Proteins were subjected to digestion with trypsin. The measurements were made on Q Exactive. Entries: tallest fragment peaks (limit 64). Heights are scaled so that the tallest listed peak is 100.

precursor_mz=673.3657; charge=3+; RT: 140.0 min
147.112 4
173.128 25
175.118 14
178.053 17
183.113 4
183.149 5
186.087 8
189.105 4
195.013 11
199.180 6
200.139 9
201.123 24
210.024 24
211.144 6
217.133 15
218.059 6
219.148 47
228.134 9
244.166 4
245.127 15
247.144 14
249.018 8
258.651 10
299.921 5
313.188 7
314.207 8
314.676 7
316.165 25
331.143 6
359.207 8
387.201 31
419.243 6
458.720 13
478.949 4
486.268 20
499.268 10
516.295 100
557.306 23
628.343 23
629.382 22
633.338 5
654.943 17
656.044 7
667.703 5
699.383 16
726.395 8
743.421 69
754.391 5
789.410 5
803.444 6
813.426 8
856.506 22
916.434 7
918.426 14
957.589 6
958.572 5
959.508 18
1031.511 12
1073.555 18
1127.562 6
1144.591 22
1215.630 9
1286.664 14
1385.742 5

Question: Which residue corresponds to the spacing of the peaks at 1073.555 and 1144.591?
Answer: The peaks are 71.036 apart, matching alanine (A) with residue mass 71.037.

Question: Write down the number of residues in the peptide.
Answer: Length: 19 residues.

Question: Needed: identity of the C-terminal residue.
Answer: Arginine, written R.

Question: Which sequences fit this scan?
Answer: FVPFAAVAAANCINIPLMR - 0.99

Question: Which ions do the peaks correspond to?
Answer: {"y1": 175.12, "int. IP-CO": 183.15, "int. AN": 186.09, "int. IN-CO": 200.14, "int. IP": 211.14, "int. PF-CO": 217.13, "int. NC": 218.06, "a2": 219.15, "int. IN": 228.13, "int. PF": 245.13, "b2": 247.14, "y4^2": 258.65, "int. AAVA": 313.19, "int. PFA": 316.17, "int. NCI": 331.14, "int. PFAA": 387.20, "y3": 419.24, "int. PFAAV": 486.27, "y4-NH3": 499.27, "y4": 516.30, "int. PFAAVA": 557.31, "y5": 629.38, "b6": 633.34, "y6-NH3": 726.40, "y6": 743.42, "b8": 803.44, "y7": 856.51, "y8": 959.51, "y9": 1073.56, "y10-NH3": 1127.56, "y10": 1144.59, "y11": 1215.63, "y12": 1286.66, "y13": 1385.74}